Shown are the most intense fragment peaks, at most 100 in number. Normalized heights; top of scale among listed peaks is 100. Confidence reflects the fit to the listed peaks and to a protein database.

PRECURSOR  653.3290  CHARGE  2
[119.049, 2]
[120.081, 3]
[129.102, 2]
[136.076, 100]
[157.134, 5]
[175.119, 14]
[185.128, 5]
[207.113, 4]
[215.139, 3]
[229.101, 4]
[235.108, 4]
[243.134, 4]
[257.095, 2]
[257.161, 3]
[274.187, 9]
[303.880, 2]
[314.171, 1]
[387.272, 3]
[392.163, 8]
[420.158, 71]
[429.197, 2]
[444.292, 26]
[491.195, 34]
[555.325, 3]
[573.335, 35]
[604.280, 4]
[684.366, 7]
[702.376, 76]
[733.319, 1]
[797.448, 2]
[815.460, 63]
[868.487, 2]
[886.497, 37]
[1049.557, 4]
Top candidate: C[+39.9949]LYALEEGIVR (confidence 0.75); another sequence or form (confidence 0.25)
Precursor neutral mass: 1304.643 Da
Assigned peaks: Y immonium (136.08), internal AL-CO (157.13), y(1) (175.12), internal AL (185.13), internal YA-CO (207.11), internal LE-CO (215.14), a(2) (229.10), internal YA (235.11), internal LE (243.13), b(2) (257.10), y(2)-NH3 (257.16), y(2) (274.19), internal ALE (314.17), y(3) (387.27), a(3) (392.16), b(3) (420.16), internal LEEG (429.20), y(4) (444.29), b(4) (491.20), y(5)-H2O (555.33), y(5) (573.34), b(5) (604.28), y(6)-H2O (684.37), y(6) (702.38), b(6) (733.32), y(7)-H2O (797.45), y(7) (815.46), y(8)-H2O (868.49), y(8) (886.50), y(9) (1049.56)

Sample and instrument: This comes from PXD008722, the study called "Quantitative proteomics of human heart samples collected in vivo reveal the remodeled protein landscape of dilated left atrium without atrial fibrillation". organism=Homo sapiens. Conditions of this sample: material: right atrium biopsy; clinical group: mitral valve regurgitation; fraction: 10. Digested with trypsin. Instrument and fragmentation method: Q Exactive, HCD.